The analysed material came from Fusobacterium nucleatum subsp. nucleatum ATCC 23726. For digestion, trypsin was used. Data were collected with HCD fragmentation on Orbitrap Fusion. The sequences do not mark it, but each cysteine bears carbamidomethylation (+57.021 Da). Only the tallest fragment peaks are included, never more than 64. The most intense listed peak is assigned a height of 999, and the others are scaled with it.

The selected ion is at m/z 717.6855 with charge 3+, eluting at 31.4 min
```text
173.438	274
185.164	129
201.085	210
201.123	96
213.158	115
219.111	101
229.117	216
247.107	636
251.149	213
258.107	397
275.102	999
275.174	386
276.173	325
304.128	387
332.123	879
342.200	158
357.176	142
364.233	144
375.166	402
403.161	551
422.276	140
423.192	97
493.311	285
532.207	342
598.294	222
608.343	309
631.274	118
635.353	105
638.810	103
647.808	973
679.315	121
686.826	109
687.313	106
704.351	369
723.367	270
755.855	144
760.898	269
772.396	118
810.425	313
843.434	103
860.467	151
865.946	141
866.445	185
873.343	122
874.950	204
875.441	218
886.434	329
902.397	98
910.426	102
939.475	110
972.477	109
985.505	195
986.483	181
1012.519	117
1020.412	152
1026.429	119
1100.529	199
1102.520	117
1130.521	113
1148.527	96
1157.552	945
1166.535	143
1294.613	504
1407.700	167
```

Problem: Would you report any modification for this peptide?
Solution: Yes, modified as follows: cyclisation to pyroglutamate on the N-terminus.

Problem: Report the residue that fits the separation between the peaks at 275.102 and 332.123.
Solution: The residue mass of glycine (G) is 57.021, which matches the gap of 57.021.

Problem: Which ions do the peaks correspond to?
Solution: 422.276 -> y3; 493.311 -> y4; 608.343 -> y5; 723.367 -> y6; 886.434 -> y7; 985.505 -> y8; 1100.529 -> y9; 1157.552 -> y10; 1294.613 -> y11; 647.808 -> y11²⁺; 1407.700 -> y12; 704.351 -> y12²⁺; 760.898 -> y13²⁺; 810.425 -> y14²⁺; 874.950 -> y15²⁺; 275.102 -> b2; 332.123 -> b3; 403.161 -> b4; 532.207 -> b5; 631.274 -> b6; 1166.535 -> b11; 638.810 -> y11-H2O²⁺; 865.946 -> y15-H2O²⁺; 866.445 -> y15-NH3²⁺; 1148.527 -> b11-H2O; 247.107 -> a2; 304.128 -> a3; 375.166 -> a4; 185.164 -> VI-CO internal; 201.123 -> EV-CO internal; 213.158 -> VI internal; 219.111 -> AF internal; 229.117 -> EV internal; 251.149 -> LH internal; 276.173 -> FK internal; 357.176 -> GAEV internal; 364.233 -> ILH internal

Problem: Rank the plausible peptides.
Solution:
  [Gln->pyro-Glu]-QYGAEVILHGDVYDDAFKK [99%]

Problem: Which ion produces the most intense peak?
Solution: The ion observed at m/z 275.102 is b2. It represents the first 2 residues (QY), charge 1+.